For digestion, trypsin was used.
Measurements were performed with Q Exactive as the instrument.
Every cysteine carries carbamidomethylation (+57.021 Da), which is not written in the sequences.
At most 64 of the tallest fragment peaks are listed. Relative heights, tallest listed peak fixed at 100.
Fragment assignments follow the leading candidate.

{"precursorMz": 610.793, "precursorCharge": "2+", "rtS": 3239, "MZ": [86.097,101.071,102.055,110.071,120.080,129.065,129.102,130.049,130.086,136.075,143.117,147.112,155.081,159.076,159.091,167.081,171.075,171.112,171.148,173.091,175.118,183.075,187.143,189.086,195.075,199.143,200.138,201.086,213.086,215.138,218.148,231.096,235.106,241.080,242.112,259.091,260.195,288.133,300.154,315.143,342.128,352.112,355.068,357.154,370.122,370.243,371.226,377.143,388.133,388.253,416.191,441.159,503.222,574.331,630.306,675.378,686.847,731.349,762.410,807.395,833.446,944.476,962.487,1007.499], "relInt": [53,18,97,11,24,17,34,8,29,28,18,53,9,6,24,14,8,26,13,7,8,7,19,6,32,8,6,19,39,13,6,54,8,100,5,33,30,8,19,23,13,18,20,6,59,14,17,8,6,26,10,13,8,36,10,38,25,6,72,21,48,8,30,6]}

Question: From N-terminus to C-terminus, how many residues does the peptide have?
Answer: 10 residues.

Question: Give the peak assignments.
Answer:
y(1) +K	147.112
y(2) +L	260.195
y(3) +Q	388.253
y(4) +W	574.331
y(5) +T	675.378
y(6) +S	762.410
y(7) +A	833.446
y(8) +E	962.487
b(2) +EE	259.091
b(3) +E	388.133
y(1)-H2O	129.102
y(1)-NH3	130.086
y(3)-H2O	370.243
y(3)-NH3	371.226
y(8)-H2O	944.476
b(2)-H2O	241.080
b(3)-H2O	370.122
b(4)-H2O	441.159
a(1)	102.055
a(2)	231.096
internal AS	159.076
internal ST-H2O	171.075
internal EA-CO	173.091
internal EA-H2O	183.075
internal ST	189.086
internal EA	201.086
internal TW	288.133
internal WQ	315.143
internal TWQ	416.191
internal STWQ	503.222
immonium L/I	86.097
immonium Q	101.071
immonium W	159.091

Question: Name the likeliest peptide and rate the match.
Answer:
1. EEEASTWQLK, probability 0.99

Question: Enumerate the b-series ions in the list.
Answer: b2 and b3.

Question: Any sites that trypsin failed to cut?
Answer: No, none.